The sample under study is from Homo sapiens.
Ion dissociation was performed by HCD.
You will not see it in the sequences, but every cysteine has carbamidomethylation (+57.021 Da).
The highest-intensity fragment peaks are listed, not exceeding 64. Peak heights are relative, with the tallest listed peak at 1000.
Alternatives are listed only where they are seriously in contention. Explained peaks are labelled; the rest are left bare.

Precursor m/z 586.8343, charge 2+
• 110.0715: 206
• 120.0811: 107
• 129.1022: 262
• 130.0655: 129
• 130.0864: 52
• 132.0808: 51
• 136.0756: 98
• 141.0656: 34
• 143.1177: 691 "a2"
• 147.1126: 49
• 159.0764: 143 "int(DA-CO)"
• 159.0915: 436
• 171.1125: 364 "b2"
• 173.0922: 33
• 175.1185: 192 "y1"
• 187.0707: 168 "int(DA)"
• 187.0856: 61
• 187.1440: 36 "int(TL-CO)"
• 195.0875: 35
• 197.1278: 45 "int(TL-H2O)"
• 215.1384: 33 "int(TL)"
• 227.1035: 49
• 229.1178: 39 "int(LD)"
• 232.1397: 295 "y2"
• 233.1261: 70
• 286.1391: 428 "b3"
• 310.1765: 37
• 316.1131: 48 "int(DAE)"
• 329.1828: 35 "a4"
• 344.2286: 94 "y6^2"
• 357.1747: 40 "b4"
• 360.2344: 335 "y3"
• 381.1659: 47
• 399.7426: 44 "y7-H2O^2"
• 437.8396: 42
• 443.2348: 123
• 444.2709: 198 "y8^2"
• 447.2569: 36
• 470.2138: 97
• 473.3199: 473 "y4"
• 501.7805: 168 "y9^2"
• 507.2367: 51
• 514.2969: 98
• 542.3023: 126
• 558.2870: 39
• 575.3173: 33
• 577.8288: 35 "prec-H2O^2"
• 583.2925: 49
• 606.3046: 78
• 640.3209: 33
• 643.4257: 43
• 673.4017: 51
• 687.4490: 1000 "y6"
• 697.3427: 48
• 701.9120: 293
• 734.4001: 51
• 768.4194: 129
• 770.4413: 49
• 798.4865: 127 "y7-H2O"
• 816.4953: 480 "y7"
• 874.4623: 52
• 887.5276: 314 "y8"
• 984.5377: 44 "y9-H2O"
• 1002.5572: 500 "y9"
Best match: GLDAETLLKGR (near certain)
Calculated monoisotopic mass: 1171.6561 Da
Mass error: -1.7 ppm
Explained intensity: 66%
Organism: Homo sapiens
Observed mass: 1171.654 Da
Residues whose order the peaks leave open: G1-L2, T6-L7